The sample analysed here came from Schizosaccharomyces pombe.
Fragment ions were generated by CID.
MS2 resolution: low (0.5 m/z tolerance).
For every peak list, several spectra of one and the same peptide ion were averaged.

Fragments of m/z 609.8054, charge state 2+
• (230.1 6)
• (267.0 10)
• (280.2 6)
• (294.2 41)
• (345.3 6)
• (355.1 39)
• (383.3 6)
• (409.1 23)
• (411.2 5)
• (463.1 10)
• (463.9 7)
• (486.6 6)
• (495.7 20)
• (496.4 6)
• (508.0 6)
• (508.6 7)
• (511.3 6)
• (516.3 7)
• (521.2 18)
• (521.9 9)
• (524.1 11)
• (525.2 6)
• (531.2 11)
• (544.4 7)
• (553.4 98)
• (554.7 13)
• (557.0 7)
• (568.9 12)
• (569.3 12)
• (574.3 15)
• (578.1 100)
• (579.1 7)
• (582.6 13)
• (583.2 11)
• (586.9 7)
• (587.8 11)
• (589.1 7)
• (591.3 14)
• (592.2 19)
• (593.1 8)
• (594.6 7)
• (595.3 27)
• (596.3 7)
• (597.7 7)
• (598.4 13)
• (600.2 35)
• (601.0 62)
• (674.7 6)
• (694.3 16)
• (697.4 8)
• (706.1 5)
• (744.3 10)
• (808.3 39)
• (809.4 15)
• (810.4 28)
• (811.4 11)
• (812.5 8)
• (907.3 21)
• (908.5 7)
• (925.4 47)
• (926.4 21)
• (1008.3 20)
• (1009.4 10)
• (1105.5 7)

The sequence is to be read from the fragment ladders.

The precursor at m/z 609.8054, charge 2+, has a neutral mass of 1217.596 Da.

The y series goes from the C-terminus, and its starting value is water plus a proton (19.018):
y2 294.2: +275.2 = a gap (could be F + K/Q, or K/Q + M(+15.99), in either order)
y3 409.1: +114.9 = D
y4 524.1: +115.0 = D
y5 595.3: +71.2 = A
y6 694.3: +99.0 = V
y7 808.3: +114.0 = N
y8 907.3: +99.0 = V
y9 1008.3: +101.0 = T
y10 1105.5: +97.2 = P
Taking the last y ion from MH+ leaves 113.1 = L/I

b series from the N-terminal end, starting value H+ (1.007):
b 411.2: +410.2 = a gap of unknown composition
b 810.4: +399.2 = a gap of unknown composition
b 925.4: +115.0 = D
MH+ less water exceeds the last b ion by 275.2, corresponding to a gap (could be F + K/Q, or K/Q + M(+15.99), in either order)

Sequence with mass gaps: LPTVNVADD<gap 275.2>. Read L as L or I.

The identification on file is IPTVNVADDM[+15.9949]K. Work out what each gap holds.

275.2 Da is M[+15.9949]K, whose residues add up to 275.130.
The peptide's calculated mass is 1217.596 Da.

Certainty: 0.99
Peak assignments:
294.2  y2
409.1  y3
524.1  y4
595.3  y5
694.3  y6
808.3  y7
907.3  y8
1008.3  y9
1105.5  y10
553.4  y10++
411.2  b4
810.4  b8
925.4  b9
495.7  y9-H2O++
383.3  a4
601.0  precursor-H2O++
809.4  y7 isotope
811.4  b8 isotope
926.4  b9 isotope
1009.4  y9 isotope